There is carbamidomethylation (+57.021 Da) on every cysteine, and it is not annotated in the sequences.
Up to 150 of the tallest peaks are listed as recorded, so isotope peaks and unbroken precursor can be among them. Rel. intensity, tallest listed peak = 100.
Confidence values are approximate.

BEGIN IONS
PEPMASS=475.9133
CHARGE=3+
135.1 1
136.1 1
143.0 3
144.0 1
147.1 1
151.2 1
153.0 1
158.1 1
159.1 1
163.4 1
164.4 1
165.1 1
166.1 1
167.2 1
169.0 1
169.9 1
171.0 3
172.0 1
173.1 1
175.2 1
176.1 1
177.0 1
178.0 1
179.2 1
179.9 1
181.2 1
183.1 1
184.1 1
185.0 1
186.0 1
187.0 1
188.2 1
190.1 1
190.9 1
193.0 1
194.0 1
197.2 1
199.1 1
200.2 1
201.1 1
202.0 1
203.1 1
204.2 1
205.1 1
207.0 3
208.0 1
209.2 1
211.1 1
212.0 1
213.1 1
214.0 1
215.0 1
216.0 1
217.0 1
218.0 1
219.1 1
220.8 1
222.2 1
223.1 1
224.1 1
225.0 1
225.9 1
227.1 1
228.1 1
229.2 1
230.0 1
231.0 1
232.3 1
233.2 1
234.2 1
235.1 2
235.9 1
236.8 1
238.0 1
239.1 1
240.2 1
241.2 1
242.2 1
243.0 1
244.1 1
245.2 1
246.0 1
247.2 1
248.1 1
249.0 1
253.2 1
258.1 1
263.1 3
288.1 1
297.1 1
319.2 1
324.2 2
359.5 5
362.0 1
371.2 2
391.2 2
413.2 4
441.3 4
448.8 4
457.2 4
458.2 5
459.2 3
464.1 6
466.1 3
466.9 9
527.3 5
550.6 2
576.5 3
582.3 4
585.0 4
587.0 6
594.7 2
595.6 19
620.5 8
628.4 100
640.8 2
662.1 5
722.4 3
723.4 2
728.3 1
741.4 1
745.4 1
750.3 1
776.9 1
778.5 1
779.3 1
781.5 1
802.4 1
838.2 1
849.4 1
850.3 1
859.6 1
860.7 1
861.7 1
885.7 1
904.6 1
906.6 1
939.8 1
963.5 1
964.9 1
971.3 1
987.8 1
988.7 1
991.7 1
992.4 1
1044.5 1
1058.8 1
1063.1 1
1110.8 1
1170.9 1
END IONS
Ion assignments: 441.3 [y3] | 527.3 [y8(2+)] | 585.0 [y9(2+)] | 628.4 [y10(2+)] | 457.2 [y11(3+)] | 171.0 [b2] | 458.2 [a5]
Best candidate: GISDLAQHYLM(ox)R(+6) [0.80]
Observed mass: 1424.718 Da

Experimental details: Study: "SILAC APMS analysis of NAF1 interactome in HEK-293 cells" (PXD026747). In terms of species, the sample is from Homo sapiens. The sample: strain: Flp-In T-REx 293; material: cells; time: 3 h induction. Enzyme: trypsin. Which instrument? LTQ Orbitrap Elite. Expect fragment mass errors of up to 0.5 m/z.